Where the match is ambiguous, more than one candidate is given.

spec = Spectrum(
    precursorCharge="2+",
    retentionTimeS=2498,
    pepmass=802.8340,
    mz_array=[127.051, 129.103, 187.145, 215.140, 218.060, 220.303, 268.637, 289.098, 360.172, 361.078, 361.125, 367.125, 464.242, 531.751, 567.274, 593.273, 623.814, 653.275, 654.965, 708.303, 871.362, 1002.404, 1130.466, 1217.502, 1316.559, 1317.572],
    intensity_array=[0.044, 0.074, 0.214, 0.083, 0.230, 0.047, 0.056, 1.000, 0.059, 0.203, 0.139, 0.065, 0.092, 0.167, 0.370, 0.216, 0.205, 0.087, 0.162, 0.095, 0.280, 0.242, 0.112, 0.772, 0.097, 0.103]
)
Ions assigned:
593.27,y5+
708.30,y6+
871.36,y7+
1002.40,y8+
1130.47,y9+
1217.50,y10+
1316.56,y11+
218.06,b2+
289.10,b3+
1317.57,y11+ 13C
Assignment: C[+57.0215]GAVSQMYDEMASR
Est. probability: 99%
Mods: carbamidomethylation on C1
Explained intensity: 60%
Bonds covered: 8 of 13
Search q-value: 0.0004
Taxon: Dictyostelium discoideum
Observed mass: 1603.653 Da
Residues the ladder does not order: C1-G2, E10-R14

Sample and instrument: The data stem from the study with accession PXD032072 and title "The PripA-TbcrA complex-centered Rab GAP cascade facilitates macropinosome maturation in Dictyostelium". The biological material was derived from Dictyostelium discoideum. Digestion protease: trypsin. Measured on Q Exactive (HCD).